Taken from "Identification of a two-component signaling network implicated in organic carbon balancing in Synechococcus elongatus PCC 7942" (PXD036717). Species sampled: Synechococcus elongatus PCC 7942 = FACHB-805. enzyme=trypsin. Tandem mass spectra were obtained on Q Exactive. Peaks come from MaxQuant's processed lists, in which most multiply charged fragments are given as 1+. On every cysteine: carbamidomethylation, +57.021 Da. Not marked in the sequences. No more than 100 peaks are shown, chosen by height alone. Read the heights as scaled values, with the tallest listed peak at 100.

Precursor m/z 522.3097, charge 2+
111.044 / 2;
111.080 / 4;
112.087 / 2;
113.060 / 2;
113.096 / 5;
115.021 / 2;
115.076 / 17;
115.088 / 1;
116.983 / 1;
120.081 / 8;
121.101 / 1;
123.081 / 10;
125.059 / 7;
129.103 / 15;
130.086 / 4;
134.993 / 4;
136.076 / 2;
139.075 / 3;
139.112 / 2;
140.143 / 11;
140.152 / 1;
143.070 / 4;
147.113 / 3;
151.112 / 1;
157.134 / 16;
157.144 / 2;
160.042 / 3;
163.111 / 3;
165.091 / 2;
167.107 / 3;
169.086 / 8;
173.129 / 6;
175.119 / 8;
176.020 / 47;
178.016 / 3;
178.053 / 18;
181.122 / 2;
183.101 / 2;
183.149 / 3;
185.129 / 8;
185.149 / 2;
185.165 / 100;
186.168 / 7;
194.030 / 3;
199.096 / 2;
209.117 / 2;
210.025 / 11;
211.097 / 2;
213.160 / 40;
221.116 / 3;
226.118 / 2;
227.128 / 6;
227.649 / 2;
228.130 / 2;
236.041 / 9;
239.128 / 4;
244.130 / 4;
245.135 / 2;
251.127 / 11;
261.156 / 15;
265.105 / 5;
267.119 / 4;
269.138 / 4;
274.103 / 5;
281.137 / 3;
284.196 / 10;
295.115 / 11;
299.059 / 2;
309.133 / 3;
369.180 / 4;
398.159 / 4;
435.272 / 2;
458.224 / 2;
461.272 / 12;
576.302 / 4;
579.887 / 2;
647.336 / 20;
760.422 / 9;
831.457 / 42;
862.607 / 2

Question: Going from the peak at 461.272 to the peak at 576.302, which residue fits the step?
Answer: Difference 115.030, in line with aspartate (D) (residue mass 115.027).

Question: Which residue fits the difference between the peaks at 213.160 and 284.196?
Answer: The gap amounts to 71.036; the matching residue is alanine (A) at residue mass 71.037.

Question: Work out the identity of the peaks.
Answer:
* 147.113 = y1 +K
* 261.156 = y2 +N
* 461.272 = y4 +SL
* 576.302 = y5 +D
* 647.336 = y6 +A
* 760.422 = y7 +I
* 831.457 = y8 +A
* 213.160 = b2 +VI
* 284.196 = b3 +A
* 129.103 = y1-H2O
* 130.086 = y1-NH3
* 244.130 = y2-NH3
* 185.165 = a2
* 157.134 = internal IA-CO
* 185.129 = internal IA
* 274.103 = internal ADS
* 186.168 = a2 iso1

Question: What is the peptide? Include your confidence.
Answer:
#1 VIAIADSLNK - 0.99